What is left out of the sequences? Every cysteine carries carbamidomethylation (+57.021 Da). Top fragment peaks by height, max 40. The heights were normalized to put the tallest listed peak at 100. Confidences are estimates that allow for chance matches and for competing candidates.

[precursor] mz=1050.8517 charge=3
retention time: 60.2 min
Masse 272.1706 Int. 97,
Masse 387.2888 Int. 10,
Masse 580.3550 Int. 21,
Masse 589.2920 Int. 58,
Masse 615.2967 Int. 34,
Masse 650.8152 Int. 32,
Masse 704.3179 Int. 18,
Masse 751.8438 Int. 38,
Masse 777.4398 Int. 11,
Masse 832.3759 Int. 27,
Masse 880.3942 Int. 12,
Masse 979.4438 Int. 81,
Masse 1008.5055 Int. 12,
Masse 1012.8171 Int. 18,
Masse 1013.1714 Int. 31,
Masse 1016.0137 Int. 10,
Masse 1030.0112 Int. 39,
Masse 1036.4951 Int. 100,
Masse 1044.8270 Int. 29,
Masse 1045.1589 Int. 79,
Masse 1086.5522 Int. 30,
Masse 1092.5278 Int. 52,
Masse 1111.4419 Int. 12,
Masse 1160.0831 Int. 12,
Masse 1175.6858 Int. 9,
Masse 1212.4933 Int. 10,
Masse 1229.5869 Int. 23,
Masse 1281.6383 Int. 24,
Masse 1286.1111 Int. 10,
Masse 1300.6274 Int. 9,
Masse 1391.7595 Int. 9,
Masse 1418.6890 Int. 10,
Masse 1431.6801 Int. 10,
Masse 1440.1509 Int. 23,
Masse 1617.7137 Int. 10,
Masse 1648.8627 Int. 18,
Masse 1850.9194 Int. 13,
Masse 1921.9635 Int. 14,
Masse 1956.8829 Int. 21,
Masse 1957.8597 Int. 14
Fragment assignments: y2 +PR 272.1706; y5 +STE 589.2920; y6 +D 704.3179; y7 +Q 832.3759; y8 +F 979.4438; y9 +L 1092.5278; y10 +H 1229.5869; y10++ 615.2967; y11 +A 1300.6274; y11++ 650.8152; y13++ +SD 751.8438; y14 +D 1617.7137; y16++ +AA 880.3942; b5 580.3550; b12 1175.6858; b14 +SE 1391.7595; b17 +AAD 1648.8627; b19 +SD 1850.9194; b20 +A 1921.9635; b21++ +H 1030.0112; b22++ +L 1086.5522; b23++ +F 1160.0831; b25++ +QD 1281.6383; y18-H2O 1957.8597; b28-NH3++ 1431.6801
Interpretation: (carb)-APVIRPGGTLGLSEAADSDAHLFQDSTEPR
Chance of being right: 0.90
Close rivals: n/a
Modifications: carbamylation on the N-terminus | Calculated monoisotopic mass: 3149.5378 Da | Error: -1.4 ppm | Intensity explained: 65% | Bond coverage: 13 of 29 | Stretches of unproven order: A1-R5, P6-L12, S13-E14, S18-D19, S26-E28, P29-R30

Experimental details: Material from Homo sapiens was analysed. Sample conditions: strain: BT-474; material: cultured breast cancer cells; extract: full proteome, hydrophilic strong anion exchange fractionation; fraction: 14. Protease for the digest: trypsin. Fragmentation mode: HCD.